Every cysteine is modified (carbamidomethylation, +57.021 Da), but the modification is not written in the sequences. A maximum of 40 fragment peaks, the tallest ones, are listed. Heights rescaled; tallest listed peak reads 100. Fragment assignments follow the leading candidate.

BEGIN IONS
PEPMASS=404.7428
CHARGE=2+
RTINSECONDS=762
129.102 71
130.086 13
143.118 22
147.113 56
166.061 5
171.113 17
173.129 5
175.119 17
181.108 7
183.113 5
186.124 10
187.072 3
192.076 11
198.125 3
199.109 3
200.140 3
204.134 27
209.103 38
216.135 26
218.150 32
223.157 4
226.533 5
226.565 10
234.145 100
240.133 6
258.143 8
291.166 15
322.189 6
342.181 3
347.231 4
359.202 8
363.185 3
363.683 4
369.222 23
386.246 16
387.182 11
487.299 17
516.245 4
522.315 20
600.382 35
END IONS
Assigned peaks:
* 175.119 = y1
* 359.202 = y3
* 487.299 = y4
* 600.382 = y5
* 369.222 = y6(2+)
* 209.103 = b2
* 322.189 = b3
* 342.181 = y3-17
* 181.108 = a2
Top candidate: AHIKPSR
Confidence: confident, 98%
Lower-ranked matches: none
PTMs: none; Formula: C35H61N13O9; Calculated monoisotopic mass: 807.4715 Da; Precursor mass error: -0.6 ppm; Bond coverage: 5 of 6; Source protein: Carbohydrate ABC transporter membrane protein 1, CUT1 family (Ferpe_0194, H9UA02); Location: 4-10; Precursor neutral mass: 807.471 Da

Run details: The specimen is from Fervidobacterium pennivorans DSM 9078. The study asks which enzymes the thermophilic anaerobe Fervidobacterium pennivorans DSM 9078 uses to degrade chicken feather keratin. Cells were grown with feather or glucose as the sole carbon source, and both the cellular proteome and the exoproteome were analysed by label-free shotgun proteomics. The sample: strain: DSM 9078; genome: CP003260. Proteolysis was carried out with trypsin. Data acquired on Orbitrap Exploris 480.